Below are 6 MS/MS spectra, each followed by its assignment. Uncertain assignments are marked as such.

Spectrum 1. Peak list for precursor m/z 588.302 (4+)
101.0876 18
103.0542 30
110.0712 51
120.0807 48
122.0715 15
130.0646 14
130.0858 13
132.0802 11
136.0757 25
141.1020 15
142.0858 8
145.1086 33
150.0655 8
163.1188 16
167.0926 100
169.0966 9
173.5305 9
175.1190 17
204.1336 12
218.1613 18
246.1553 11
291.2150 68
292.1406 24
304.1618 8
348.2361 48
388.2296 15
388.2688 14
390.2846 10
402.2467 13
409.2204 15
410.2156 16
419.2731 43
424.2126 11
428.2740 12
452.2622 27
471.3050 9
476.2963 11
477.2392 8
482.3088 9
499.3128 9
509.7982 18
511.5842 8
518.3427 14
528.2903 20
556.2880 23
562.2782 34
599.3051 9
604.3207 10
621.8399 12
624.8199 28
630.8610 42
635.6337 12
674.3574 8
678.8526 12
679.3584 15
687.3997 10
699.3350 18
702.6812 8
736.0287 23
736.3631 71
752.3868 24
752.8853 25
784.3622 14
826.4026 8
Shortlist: unidentified

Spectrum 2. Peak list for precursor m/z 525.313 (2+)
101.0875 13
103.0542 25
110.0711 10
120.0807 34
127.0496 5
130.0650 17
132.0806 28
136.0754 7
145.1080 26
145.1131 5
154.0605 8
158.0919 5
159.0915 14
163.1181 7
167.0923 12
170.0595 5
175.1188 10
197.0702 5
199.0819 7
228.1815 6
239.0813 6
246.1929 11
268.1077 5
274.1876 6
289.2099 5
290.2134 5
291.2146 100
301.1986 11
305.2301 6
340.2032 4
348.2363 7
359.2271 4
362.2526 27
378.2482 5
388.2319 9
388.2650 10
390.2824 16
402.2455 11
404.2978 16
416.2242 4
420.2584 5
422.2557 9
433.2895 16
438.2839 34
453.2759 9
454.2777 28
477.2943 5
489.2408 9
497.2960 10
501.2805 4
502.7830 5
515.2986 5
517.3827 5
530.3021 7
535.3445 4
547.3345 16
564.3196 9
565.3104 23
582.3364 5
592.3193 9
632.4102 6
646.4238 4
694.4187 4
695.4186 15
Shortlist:
- [+144.1021]-EAAVMLK[+144.1021], probability 50%
- something else, probability 50%
Peak annotations: 291.2146 is y1+, 145.1080 is cleaved tag, 404.2978 is y2+, 388.2319 is a3+, 274.1876 is y1-NH3+, 515.2986 is b4+, 535.3445 is y3+, 416.2242 is b3+

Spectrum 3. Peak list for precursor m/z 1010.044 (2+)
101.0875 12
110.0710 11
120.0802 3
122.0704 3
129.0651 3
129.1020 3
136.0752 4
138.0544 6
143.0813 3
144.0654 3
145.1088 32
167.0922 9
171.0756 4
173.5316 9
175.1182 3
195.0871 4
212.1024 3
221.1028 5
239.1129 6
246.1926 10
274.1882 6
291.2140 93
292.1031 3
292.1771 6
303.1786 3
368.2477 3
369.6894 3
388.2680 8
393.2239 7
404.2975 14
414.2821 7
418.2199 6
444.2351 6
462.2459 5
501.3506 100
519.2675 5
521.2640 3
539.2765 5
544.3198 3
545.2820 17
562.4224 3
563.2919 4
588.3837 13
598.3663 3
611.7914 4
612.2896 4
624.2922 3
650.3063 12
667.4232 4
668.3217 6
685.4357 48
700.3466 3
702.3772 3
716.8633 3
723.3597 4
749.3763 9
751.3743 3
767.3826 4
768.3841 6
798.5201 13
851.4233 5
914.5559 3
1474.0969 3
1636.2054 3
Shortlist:
- [+144.1021]-FEEDK[+144.1021]SYFPSIPK[+144.1021], probability 65%
- something else, probability 35%
Peak annotations: 501.3506 is y3+, 291.2140 is y1+, 685.4357 is y5+, 145.1088 is cleaved tag, 588.3837 is y4+, 388.2680 is y2+, 393.2239 is a2+, 274.1882 is y1-NH3+, 292.1771 is b1+, 667.4232 is y5-H2O+, 136.0752 is imm. Y, 120.0802 is imm. F

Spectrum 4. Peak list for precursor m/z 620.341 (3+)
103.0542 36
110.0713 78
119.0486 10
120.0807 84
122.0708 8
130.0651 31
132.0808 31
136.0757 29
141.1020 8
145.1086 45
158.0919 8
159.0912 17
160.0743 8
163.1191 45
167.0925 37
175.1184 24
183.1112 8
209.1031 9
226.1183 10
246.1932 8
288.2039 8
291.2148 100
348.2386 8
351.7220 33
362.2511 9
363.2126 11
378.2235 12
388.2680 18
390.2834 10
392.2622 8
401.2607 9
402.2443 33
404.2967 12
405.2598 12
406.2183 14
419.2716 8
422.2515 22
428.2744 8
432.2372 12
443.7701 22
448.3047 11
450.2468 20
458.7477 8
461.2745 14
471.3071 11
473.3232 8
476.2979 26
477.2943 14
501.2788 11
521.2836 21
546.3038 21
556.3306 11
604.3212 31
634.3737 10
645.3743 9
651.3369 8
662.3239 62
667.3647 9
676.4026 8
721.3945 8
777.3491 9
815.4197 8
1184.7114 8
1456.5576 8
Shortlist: not identified

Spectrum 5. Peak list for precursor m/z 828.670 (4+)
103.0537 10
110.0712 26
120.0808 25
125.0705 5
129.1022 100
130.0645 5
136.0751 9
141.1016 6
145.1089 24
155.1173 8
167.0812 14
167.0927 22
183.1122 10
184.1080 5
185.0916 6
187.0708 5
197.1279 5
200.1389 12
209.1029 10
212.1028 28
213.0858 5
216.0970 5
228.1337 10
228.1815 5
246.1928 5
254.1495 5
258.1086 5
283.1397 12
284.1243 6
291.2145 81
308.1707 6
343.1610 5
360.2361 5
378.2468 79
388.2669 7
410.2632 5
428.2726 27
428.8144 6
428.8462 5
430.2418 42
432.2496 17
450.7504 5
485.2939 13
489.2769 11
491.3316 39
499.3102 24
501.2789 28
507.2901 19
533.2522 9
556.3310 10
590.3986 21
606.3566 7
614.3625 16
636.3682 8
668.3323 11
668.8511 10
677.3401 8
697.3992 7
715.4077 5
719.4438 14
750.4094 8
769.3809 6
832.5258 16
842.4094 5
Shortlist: unknown

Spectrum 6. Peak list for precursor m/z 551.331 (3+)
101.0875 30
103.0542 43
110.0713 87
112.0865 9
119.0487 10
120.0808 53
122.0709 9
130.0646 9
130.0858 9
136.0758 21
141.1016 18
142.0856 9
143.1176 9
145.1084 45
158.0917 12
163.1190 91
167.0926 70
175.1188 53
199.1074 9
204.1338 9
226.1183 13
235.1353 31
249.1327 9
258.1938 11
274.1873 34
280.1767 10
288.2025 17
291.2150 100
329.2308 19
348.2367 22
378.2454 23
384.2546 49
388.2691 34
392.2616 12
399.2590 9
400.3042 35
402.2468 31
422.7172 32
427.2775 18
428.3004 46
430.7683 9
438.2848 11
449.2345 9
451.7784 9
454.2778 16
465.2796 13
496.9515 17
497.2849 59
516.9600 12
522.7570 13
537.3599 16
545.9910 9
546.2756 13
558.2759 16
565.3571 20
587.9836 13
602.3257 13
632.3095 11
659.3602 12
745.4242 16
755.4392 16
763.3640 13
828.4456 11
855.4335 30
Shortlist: no confident match

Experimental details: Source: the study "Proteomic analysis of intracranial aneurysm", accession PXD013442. This sample is of Homo sapiens origin. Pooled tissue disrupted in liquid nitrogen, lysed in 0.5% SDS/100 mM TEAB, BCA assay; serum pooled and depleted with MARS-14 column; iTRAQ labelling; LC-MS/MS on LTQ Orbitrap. Sample conditions: material: brain vessel tissue; groups in itraq mix: control and three intracranial aneurysm subgroups (pooled). The protein sample was treated with trypsin for digestion. Acquisition details: instrument LTQ Orbitrap, fragmentation HCD.